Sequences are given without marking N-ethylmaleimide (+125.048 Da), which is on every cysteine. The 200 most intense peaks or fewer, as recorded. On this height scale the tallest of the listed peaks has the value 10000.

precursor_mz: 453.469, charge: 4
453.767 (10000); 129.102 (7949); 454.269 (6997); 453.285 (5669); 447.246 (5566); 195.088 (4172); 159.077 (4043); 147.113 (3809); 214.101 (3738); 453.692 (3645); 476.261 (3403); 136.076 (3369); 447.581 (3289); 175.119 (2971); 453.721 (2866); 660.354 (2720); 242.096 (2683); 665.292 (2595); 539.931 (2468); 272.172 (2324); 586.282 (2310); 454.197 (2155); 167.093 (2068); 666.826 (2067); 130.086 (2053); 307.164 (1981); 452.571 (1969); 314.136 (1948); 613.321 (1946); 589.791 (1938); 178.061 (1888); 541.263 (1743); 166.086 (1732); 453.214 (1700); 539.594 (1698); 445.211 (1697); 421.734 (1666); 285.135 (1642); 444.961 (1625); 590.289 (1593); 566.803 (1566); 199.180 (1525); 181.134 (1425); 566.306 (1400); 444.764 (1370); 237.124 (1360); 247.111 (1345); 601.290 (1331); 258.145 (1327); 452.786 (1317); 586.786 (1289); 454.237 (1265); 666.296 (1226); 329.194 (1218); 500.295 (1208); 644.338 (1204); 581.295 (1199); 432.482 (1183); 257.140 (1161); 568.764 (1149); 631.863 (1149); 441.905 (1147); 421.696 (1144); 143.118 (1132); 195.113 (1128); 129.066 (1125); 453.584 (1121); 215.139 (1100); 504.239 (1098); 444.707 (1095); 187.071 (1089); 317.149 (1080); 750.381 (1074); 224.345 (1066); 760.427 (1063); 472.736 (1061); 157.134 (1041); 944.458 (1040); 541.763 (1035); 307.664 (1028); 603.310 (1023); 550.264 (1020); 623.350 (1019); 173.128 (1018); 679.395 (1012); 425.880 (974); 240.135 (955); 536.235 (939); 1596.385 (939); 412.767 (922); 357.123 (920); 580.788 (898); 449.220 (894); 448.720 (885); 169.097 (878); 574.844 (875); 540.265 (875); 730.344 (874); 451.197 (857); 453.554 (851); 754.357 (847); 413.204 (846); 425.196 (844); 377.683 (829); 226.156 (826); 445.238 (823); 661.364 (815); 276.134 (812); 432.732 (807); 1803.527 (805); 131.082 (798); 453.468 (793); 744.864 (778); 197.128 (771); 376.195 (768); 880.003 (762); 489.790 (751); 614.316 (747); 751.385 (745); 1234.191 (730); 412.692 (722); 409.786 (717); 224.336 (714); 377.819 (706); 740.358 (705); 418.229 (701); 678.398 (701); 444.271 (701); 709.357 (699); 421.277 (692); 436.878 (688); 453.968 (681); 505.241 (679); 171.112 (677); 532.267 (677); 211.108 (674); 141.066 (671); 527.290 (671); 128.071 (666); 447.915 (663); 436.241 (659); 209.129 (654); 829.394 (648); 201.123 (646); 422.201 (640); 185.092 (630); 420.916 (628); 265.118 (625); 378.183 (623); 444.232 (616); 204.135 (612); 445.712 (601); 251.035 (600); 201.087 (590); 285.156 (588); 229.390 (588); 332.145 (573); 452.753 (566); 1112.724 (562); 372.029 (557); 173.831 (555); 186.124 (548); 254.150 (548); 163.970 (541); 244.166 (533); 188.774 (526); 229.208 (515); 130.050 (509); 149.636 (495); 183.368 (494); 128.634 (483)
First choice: GHHFGPPHGHHHFGPR (confidence 99%)
Chemical formula: C83H107N31O17
Calculated monoisotopic mass: 1809.8461 Da
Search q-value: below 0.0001
Protein: IP13321p (Dmel\CG15784, Q9W4C1)
Species: Drosophila melanogaster
Precursor neutral mass: 1809.847 Da
Order not fixed by the main ion series: G1-H2, G9-H10
Matched peaks:
- b2+, 195.09
- y4+, 476.26
- y1+, 175.12
- y14+++ 13C, 539.93
- y2+, 272.17
- a2+, 167.09
- y12++, 666.83
- y5++, 307.16
- b3-H2O+, 314.14
- y5+, 613.32
- y10++, 589.79
- y9++, 541.26
- y14+++, 539.59
- y10++ 13C, 590.29
- y3+, 329.19
- b6++, 317.15
- y6+, 750.38
- y8++, 472.74
- y8+, 944.46
- y9++ 13C, 541.76
- y5++ 13C, 307.66
- y11+++, 425.88
- b5+, 536.24
- y14+++ 13C2, 540.27
- b7+, 730.34
- b8-H2O++, 425.20
- prec++++, 453.47
- y6+ 13C, 751.39
- y13++, 740.36
- b3+, 332.15

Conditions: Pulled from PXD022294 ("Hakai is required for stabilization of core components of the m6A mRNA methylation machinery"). The biological source of the sample is Drosophila melanogaster. Sample conditions: strain: S2R+; material: cells; genotype: control knockdown (lacZ dsRNA). The digest was prepared with trypsin. Run on Q Exactive Plus, fragmented with HCD.